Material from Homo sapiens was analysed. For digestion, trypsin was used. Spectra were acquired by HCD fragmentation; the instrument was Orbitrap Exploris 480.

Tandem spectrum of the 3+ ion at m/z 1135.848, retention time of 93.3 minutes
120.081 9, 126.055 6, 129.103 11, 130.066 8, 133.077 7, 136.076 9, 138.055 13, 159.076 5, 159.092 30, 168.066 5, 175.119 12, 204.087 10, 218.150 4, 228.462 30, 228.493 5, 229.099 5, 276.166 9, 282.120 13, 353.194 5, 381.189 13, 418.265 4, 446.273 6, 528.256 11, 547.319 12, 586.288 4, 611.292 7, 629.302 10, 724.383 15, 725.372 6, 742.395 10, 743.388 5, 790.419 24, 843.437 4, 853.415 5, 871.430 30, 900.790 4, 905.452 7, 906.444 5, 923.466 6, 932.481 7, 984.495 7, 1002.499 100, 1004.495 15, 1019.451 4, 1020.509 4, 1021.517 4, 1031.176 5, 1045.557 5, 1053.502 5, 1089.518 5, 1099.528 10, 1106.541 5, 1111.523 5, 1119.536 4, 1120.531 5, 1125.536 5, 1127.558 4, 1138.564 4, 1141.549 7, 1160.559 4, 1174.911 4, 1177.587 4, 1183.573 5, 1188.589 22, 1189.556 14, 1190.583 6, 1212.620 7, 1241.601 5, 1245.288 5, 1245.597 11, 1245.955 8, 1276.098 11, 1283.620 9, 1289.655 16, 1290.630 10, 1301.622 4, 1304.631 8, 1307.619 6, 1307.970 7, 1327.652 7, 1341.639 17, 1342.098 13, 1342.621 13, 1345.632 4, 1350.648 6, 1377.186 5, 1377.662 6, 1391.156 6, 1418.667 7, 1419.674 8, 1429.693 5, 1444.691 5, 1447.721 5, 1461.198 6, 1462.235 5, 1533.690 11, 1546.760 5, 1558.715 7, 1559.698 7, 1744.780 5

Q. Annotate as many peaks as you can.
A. 175.12 is y1, 276.17 is y2, 446.27 is y4, 547.32 is y5, 790.42 is y7, 905.45 is y8, 1002.50 is y9, 1188.59 is y10, 1418.67 is y12, 1533.69 is y13, 282.12 is b3, 381.19 is b4, 528.26 is b5, 629.30 is b6, 742.40 is b7, 871.43 is b8, 1099.53 is b10, 1212.62 is b11, 1558.72 is b15, 1744.78 is b16, 984.50 is y9-18, 611.29 is b6-18, 724.38 is b7-18, 853.42 is b8-18, 353.19 is a4, 843.44 is a8, 229.10 is int. PM, 120.08 is imm. F, 159.09 is imm. W, 1419.67 is y12+i

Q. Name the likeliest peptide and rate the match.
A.
1. SGHVFTIEPMICEGGWQDETWPDGWTAVTR (confidence 99%)

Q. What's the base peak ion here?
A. m/z 1002.499 represents y9, namely the last 9 residues (PDGWTAVTR), charge 1+.

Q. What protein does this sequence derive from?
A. Methionine aminopeptidase 1 (METAP1, P53582), residues 320 to 349.